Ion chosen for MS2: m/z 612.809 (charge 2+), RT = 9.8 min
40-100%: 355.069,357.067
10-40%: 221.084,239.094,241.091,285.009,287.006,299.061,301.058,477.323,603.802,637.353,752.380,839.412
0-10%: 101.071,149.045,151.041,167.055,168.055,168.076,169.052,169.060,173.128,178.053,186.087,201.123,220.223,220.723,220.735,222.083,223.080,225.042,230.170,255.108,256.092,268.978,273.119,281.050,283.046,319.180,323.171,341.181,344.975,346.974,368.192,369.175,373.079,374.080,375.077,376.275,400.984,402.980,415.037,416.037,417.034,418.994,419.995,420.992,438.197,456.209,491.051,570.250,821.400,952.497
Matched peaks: 376.275 y1 | 477.323 y2 | 637.353 y3 | 752.380 y4 | 839.412 y5 | 952.497 y6 | 186.087 b2 | 273.119 b3 | 821.400 y5-H2O | 168.076 b2-H2O | 169.060 b2-NH3 | 255.108 b3-H2O | 256.092 b3-NH3 | 368.192 b4-H2O | 369.175 b4-NH3 | 456.209 b5-NH3 | 570.250 b6-H2O | 101.071 a1 | 603.802 precursor-H2O++ | 230.170 intact tag
Potential peptides:
#1 QGSLSDC[Carbamidomethyl]TK[TMT6plex], 0.99
PTMs: carbamidomethylation on C7 and a TMT 6/10/11-plex tag on K9 | Formula: C46[13C]4H86N13[15N]O19S | Intensity explained: 23% | Cleavages seen: 7 of 8 | Precursor neutral mass: 1223.603 Da

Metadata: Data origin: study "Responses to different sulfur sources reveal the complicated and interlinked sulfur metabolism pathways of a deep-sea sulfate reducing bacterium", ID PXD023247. Source species: Oceanidesulfovibrio marinus. Proteins were digested with trypsin. How were the spectra acquired? On Q Exactive Plus, using HCD.